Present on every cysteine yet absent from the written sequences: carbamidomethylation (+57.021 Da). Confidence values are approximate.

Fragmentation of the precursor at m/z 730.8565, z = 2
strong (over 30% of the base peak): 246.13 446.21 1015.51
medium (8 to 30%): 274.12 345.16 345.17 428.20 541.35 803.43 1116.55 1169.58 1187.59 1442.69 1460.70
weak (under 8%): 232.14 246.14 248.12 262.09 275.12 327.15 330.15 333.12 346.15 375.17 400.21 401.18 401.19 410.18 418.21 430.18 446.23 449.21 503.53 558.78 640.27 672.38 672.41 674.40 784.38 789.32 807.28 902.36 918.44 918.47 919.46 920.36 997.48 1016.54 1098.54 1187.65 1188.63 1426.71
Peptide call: CIATPDMMPLVGR
Certainty: near certain
Lower-ranked matches: nothing close
Modifications: only the fixed ones
Molecular formula: C61H105N17O18S3
Explained intensity: 81%
Cleavages seen: 8 of 12
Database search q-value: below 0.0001
Protein: Large ribosomal subunit protein uL1 (rplA, Q57CP5)
Residues: 114-126
Residues whose order the peaks leave open: C1-I2, P9-V11, G12-R13
Fragment assignments: y2 at 232.14, y5 at 541.35, y6 at 672.38, y7 at 803.43, y8 at 918.44, y9 at 1015.51, y10 at 1116.55, y10^2 at 558.78, y11 at 1187.59, b2 at 274.12, b3 at 345.16, b4 at 446.21, b7 at 789.32, b8 at 920.36, y10-H2O at 1098.54, y11-H2O at 1169.58, b3-H2O at 327.15, b4-H2O at 428.20, b6-H2O at 640.27, b8-H2O at 902.36, a2 at 246.13, a4 at 418.21, precursor at 1460.70

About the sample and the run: This sample is of Brucella abortus origin. The sample: material: cell lysate; extract: Strep-tag affinity pull-down of MpcA (MagStrep XT beads). Enzyme: trypsin. The mass spectrometer was timsTOF Pro.